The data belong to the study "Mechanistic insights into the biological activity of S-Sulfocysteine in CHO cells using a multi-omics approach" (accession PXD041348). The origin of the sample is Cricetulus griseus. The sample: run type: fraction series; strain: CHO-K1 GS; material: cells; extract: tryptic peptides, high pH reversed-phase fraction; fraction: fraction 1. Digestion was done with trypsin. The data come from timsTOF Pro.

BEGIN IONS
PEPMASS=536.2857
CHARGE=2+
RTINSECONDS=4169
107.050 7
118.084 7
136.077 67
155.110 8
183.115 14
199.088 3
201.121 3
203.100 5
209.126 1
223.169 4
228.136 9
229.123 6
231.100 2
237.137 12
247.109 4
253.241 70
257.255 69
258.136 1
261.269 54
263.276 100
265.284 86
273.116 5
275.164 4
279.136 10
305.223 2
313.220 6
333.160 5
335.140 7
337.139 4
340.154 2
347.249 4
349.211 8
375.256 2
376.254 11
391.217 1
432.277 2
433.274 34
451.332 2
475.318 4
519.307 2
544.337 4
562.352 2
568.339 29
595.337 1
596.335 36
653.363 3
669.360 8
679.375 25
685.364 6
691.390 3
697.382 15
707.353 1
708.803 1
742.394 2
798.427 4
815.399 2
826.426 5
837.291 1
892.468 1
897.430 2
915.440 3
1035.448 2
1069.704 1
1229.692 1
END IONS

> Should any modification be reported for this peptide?
Yes; a TMTpro tag on the N-terminus.

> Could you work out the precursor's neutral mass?
Using (m/z − 1.00728) × 2, the mass is 1070.557 Da.

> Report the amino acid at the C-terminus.
Valine, i.e. V.

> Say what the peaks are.
118.084 = y1+, 376.254 = b1+, 433.274 = b2+, 596.335 = b3+, 697.382 = b4+, 826.426 = b5+, 228.136 = y2-H2O+, 679.375 = b4-H2O+, 568.339 = a3+, 798.427 = a5+, 136.077 = immonium Y

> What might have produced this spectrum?
(tmtpro)-AGYTEQV
Probability: 0.98
Close rivals: none close

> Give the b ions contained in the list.
b1, b2, b3, b4 and b5.

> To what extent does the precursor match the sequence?
By calculation the m/z is 536.2857, which means an error of 0.0 ppm.